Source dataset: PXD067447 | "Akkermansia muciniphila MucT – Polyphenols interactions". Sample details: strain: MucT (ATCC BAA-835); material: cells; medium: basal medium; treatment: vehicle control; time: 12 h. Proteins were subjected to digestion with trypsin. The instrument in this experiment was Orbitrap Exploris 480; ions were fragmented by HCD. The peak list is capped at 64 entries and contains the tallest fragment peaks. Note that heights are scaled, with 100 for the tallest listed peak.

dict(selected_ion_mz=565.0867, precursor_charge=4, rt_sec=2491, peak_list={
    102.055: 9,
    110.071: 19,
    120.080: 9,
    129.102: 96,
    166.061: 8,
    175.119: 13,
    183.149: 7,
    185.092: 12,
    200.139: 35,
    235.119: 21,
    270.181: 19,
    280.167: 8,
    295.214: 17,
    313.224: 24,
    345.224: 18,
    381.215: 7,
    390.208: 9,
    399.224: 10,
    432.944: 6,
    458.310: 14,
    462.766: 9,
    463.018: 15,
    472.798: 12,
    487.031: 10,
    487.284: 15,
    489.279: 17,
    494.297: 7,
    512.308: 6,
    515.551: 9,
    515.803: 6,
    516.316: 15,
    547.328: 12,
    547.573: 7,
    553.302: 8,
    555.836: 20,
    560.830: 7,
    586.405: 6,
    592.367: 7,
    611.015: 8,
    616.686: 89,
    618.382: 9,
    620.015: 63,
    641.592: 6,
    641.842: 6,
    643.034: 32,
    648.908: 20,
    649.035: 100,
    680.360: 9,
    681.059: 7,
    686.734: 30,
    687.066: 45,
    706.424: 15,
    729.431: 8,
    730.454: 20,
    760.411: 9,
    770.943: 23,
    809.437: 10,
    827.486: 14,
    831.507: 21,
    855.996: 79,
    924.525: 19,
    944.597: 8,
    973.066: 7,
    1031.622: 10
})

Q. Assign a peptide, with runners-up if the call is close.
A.
  AKLPHGLEDLIRQAEKLGIR, 99%

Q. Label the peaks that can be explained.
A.
175.119: y1
345.224: y3
458.310: y4
586.405: y5
592.367: y10(2+)
648.908: y11(2+)
432.944: y11(3+)
706.424: y12(2+)
770.943: y13(2+)
827.486: y14(2+)
855.996: y15(2+)
924.525: y16(2+)
616.686: y16(3+)
649.035: y17(3+)
487.031: y17(4+)
686.734: y18(3+)
729.431: y19(3+)
547.328: y19(4+)
200.139: b2
313.224: b3
295.214: b3-H2O
560.830: p-NH3(4+)
235.119: int PH
102.055: imm(E)
110.071: imm(H)
487.284: y17(4+) 13C
687.066: y18(3+) 13C